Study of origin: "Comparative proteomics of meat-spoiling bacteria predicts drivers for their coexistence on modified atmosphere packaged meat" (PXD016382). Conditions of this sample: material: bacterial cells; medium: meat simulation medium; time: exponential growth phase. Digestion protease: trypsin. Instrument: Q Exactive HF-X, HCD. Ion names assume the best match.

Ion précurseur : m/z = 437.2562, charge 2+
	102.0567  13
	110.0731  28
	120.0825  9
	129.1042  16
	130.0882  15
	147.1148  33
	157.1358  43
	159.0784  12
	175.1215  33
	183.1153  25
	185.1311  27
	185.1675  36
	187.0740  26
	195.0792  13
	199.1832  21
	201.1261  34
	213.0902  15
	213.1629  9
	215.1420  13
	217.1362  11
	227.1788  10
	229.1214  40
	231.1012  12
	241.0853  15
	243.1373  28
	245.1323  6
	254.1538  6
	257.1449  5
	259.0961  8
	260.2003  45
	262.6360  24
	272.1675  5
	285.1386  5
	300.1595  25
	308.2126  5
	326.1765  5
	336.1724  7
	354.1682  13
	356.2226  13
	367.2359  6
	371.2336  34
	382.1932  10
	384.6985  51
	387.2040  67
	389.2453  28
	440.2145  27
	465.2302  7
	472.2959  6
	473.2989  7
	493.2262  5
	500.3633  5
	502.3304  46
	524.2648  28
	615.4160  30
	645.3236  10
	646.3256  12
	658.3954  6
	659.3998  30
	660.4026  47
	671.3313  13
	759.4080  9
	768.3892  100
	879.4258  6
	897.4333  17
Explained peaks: 102.0567 -> a1 | 129.1042 -> y1-H2O | 130.0882 -> y1-NH3 | 147.1148 -> y1 | 231.1012 -> a2 | 241.0853 -> b2-H2O | 259.0961 -> b2 | 260.2003 -> y2 | 308.2126 -> y5^2 | 354.1682 -> b3-H2O | 356.2226 -> internal ELL | 371.2336 -> y3-H2O | 389.2453 -> y3 | 502.3304 -> y4 | 615.4160 -> y5
Hits:
* EELLEIK (near certain, 99%)
Elemental formula: C39H68N8O14
Calculated monoisotopic mass: 872.4855 Da
Error: +14.1 ppm
Cleavages seen: 5 of 6
Neutral mass: 872.498 Da
Order not fixed by the main ion series: none